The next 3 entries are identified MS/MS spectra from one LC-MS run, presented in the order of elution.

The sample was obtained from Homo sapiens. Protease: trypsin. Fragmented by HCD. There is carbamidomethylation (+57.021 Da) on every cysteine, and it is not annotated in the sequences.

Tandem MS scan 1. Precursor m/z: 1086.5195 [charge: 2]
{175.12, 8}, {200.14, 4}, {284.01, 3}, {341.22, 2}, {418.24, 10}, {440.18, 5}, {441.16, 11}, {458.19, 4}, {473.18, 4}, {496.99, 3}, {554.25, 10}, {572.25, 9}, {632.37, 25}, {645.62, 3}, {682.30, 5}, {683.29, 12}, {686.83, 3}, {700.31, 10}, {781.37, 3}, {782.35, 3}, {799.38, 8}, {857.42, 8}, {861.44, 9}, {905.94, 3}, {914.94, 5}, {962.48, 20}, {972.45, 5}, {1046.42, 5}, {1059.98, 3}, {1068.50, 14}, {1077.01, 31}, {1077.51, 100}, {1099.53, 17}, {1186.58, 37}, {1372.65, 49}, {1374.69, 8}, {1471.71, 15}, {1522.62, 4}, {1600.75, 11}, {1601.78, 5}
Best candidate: QVDDLEVWSHTNDTIGSVR with an M+1 precursor
P(correct): 0.90
Species: Homo sapiens; Residues the ladder does not order: Q1-V2, N12-D13, T14-I15, G16-V18
Fragment annotation: 175.12 y1 +R; 418.24 y4 +GSV; 632.37 y6 +TI; 861.44 y8 +ND; 962.48 y9 +T; 1099.53 y10 +H; 1186.58 y11 +S; 1372.65 y12 +W; 686.83 y12^2+; 1471.71 y13 +V; 1600.75 y14 +E; 857.42 y15^2+ +L; 914.94 y16^2+ +D; 972.45 y17^2+ +D; 458.19 b4; 700.31 b6 +LE; 799.38 b7 +V; 905.94 y16-H2O^2+; 440.18 b4-H2O; 441.16 b4-NH3; 554.25 b5-NH3; 682.30 b6-H2O; 683.29 b6-NH3; 781.37 b7-H2O; 782.35 b7-NH3; 1522.62 b13-NH3; 200.14 a2; 1077.01 precursor-H2O^2+; 1077.51 precursor-NH3^2+; 473.18 int DDLE

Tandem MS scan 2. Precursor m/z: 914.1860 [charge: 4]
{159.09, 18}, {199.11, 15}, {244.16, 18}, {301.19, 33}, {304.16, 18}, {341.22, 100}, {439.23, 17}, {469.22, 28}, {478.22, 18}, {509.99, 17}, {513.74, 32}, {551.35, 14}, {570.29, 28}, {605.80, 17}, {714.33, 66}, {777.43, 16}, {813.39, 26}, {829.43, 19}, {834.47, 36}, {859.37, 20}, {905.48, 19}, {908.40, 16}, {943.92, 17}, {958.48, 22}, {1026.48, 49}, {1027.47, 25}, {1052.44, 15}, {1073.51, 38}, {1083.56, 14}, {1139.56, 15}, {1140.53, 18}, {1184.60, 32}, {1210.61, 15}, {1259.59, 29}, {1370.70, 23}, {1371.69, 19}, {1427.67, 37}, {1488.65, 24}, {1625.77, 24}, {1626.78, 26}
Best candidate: TPQAAQQTEALASTGSQAQSAPTPAWDEDTAQIGPK with an M+1 precursor
P(correct): 0.85
Species: Homo sapiens; Residues the ladder does not order: T1-P2, Q3-A10, S13-A21, P22-T23, P24-A25, D29-I33, P35-K36
Fragment annotation: 244.16 y2 +PK; 301.19 y3 +G; 829.43 y8; 958.48 y9 +E; 1073.51 y10 +D; 1259.59 y11 +W; 1427.67 y13 +PA; 714.33 y13^2+; 1625.77 y15 +PT; 813.39 y15^2+; 199.11 b2 +TP; 1026.48 b10; 1139.56 b11 +L; 1210.61 b12 +A; 159.09 imm W; 1626.78 y15 isotope

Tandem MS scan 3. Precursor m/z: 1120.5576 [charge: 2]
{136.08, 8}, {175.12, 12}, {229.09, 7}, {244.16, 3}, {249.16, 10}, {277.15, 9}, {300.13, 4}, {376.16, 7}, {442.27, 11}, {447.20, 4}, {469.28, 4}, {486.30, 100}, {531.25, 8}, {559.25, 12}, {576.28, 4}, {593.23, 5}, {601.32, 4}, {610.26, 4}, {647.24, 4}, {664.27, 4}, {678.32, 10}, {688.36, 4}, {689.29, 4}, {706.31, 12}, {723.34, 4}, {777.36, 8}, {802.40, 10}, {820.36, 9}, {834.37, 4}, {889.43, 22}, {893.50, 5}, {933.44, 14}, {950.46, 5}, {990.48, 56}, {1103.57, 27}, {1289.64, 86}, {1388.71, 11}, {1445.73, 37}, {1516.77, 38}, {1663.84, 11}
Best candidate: IYANNFAGVWITSNSDPTIR with an M+1 precursor
P(correct): 0.90
Species: Homo sapiens; Residues the ladder does not order: I1-Y2, A3-N5, P17-I19
Fragment annotation: 175.12 y1 +R; 486.30 y4 +PTI; 601.32 y5 +D; 688.36 y6 +S; 802.40 y7 +N; 889.43 y8 +S; 990.48 y9 +T; 1103.57 y10 +I; 1289.64 y11 +W; 1388.71 y12 +V; 1445.73 y13 +G; 1516.77 y14 +A; 1663.84 y15 +F; 277.15 b2 +IY; 576.28 b5 +ANN; 723.34 b6 +F; 950.46 b9 +AGV; 469.28 y4-NH3; 559.25 b5-NH3; 706.31 b6-NH3; 777.36 b7-NH3; 834.37 b8-NH3; 933.44 b9-NH3; 249.16 a2; 229.09 int NN; 300.13 int ANN; 376.16 int NNF; 447.20 int ANNF; 136.08 imm Y